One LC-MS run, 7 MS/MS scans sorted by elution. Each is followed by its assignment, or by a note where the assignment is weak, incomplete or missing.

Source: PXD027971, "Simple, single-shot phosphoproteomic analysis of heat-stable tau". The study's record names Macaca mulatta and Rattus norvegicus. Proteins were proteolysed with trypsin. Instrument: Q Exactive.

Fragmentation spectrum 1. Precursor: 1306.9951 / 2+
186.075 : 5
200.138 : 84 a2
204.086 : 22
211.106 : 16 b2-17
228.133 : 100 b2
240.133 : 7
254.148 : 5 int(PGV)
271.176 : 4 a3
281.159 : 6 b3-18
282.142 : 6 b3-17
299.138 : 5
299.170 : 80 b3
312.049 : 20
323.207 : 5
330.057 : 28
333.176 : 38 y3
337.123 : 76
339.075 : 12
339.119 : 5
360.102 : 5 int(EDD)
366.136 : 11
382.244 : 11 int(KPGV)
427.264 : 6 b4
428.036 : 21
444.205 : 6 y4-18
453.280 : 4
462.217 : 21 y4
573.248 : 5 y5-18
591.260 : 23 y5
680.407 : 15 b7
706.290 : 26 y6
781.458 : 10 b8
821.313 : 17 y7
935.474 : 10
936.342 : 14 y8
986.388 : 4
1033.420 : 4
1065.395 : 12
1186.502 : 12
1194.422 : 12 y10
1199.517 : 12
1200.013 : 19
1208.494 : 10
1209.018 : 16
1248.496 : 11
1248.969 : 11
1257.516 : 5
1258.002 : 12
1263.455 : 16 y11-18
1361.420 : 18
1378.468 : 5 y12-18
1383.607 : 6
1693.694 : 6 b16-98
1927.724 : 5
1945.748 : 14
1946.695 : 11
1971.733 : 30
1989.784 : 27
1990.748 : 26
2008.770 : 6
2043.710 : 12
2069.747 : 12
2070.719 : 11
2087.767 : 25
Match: NLAKPGVTS[+79.9663]T[+79.9663]SDSEEDDDQ[+0.9840]EGEK selected as M+1
ID confidence: strong
Observed mass: 2611.976 Da (M+1 peak)

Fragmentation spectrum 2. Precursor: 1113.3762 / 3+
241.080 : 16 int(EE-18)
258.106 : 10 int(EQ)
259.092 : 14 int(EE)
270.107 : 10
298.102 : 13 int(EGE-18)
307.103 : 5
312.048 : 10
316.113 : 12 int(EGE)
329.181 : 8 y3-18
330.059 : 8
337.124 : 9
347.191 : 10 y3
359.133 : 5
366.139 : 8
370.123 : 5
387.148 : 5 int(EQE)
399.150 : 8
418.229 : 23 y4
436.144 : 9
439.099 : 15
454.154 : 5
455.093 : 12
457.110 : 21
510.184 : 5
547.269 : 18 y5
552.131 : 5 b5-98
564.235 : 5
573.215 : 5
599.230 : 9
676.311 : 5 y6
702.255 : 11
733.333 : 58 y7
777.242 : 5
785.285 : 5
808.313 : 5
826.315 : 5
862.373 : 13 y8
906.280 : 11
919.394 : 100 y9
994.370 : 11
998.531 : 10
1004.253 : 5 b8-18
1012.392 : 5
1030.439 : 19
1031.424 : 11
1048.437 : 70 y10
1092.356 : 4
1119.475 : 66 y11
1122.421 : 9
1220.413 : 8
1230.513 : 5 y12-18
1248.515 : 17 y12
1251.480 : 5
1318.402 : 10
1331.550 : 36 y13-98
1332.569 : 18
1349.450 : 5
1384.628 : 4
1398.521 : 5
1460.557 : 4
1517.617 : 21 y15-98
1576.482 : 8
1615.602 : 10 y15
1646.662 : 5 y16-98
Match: EGS[+79.9663]S[+79.9663]EKDEGEQEEEGET[+79.9663]EAEGEGEEAEAK
ID confidence: strong
Observed mass: 3337.107 Da

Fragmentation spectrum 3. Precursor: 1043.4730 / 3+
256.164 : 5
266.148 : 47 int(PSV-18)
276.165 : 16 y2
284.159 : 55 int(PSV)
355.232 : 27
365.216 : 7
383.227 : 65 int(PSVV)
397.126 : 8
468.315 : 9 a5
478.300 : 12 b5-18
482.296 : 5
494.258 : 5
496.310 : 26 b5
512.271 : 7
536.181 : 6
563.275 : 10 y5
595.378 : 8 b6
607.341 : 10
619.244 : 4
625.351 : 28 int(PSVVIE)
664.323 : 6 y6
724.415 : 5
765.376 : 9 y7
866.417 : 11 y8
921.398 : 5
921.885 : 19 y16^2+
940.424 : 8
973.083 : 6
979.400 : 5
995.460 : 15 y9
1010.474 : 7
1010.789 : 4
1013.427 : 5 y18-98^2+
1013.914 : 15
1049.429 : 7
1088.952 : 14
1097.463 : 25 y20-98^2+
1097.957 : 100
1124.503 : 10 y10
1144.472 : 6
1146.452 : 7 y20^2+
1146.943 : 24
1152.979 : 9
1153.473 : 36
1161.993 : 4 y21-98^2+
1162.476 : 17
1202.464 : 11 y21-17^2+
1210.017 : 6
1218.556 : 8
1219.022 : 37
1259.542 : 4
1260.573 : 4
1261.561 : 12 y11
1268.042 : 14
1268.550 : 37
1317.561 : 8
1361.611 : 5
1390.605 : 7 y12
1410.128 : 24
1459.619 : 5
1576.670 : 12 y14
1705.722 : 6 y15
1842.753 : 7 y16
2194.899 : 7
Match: VIPSVVIEPAS[+79.9663]NHEGEEHQ[+0.9840]ETTTGTETR
ID confidence: strong
Observed mass: 3127.397 Da

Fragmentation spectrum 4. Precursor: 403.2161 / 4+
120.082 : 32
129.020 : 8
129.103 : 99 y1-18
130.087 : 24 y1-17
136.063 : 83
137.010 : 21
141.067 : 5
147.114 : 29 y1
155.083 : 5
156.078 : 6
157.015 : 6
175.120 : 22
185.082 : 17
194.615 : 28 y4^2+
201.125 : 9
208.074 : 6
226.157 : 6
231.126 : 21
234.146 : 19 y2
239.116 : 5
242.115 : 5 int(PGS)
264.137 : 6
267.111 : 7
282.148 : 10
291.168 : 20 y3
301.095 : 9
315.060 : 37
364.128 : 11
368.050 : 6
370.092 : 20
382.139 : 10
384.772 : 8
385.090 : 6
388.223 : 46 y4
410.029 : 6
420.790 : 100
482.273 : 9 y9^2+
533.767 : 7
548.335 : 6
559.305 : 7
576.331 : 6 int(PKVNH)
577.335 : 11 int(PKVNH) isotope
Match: KHENHPKVNHPGSK selected as M+1
ID confidence: strong
Observed mass: 1608.835 Da (M+1 peak)

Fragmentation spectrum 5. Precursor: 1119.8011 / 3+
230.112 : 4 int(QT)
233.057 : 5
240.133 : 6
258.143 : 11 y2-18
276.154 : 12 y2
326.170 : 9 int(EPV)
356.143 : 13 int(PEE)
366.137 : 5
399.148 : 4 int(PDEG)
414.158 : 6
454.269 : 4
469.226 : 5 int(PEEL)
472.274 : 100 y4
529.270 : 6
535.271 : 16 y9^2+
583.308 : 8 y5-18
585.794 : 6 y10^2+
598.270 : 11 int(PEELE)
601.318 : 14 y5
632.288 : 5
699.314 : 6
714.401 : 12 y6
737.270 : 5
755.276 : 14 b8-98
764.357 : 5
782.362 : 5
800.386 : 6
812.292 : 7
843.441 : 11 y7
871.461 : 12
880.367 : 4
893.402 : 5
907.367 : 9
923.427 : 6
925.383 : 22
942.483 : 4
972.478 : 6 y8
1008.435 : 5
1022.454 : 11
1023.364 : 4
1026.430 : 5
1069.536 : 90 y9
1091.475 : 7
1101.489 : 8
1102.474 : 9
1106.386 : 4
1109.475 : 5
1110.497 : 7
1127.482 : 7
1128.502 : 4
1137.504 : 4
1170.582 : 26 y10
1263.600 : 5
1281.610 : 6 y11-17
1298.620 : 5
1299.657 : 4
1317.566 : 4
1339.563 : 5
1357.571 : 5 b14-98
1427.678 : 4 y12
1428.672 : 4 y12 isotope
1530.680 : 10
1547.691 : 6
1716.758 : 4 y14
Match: SAES[+79.9663]PDEGITTTEGEGEC[+57.0215]EQTPEELEPVEK
ID confidence: moderate
Competing matches: S[+79.9663]AESPDEGITTTEGEGEC[+57.0215]EQTPEELEPVEK, very weak
The fragments leave the site open.
Observed mass: 3356.381 Da

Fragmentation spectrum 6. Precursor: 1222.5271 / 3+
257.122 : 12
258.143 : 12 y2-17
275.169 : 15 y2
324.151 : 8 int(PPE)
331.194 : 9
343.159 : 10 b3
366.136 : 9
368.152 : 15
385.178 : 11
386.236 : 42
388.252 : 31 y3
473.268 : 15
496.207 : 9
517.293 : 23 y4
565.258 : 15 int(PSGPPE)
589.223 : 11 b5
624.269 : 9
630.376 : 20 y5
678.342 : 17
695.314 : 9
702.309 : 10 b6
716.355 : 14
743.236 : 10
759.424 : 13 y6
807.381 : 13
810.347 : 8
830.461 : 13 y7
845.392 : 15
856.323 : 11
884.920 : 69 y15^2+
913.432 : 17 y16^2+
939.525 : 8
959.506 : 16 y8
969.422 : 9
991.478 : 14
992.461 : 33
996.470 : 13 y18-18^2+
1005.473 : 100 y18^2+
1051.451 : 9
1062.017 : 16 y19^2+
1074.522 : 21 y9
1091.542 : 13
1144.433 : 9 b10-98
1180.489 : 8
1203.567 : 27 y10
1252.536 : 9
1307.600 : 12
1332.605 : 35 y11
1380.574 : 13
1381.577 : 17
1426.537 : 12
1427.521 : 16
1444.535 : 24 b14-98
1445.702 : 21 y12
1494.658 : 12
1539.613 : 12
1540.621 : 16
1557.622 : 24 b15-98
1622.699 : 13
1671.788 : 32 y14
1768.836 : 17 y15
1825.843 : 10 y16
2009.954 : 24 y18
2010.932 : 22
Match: VENMDIS[+79.9663]DEEDGGALPSGPPELEEDEAELELQK selected as M+1
ID confidence: very strong
Observed mass: 3664.559 Da (M+1 peak)

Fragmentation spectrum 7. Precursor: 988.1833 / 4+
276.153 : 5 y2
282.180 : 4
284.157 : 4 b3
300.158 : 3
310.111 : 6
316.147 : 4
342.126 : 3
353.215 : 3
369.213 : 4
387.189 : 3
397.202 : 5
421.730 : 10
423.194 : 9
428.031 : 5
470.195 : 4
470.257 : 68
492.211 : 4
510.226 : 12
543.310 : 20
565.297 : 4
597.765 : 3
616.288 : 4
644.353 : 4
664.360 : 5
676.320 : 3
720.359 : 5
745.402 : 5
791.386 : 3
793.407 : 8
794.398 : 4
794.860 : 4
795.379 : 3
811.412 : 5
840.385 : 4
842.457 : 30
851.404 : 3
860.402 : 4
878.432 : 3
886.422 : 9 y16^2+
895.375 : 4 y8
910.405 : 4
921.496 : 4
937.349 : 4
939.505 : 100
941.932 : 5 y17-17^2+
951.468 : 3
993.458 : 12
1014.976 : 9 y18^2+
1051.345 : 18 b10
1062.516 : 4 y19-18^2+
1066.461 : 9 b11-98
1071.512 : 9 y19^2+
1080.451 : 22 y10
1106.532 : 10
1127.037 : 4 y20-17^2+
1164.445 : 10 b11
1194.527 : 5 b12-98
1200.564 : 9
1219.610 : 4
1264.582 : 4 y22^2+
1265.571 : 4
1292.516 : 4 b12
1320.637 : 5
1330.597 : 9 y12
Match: VPSPGSS[+79.9663]EDDLQEEEQLEQAIKEHLGQGSSQEMEK selected as M+1
ID confidence: very weak
Competing matches: VPSPGS[+79.9663]SEDDLQEEEQLEQAIKEHLGQGSSQEMEK selected as M+1, very weak; VPS[+79.9663]PGSSEDDLQEEEQLEQAIKEHLGQGSSQEMEK selected as M+1, very weak; VPSPGS[+79.9663]SEDDLQEEEQ[+0.9840]LEQAIKEHLGQGSSQEMEK, very weak
Observed mass: 3948.704 Da (M+1 peak)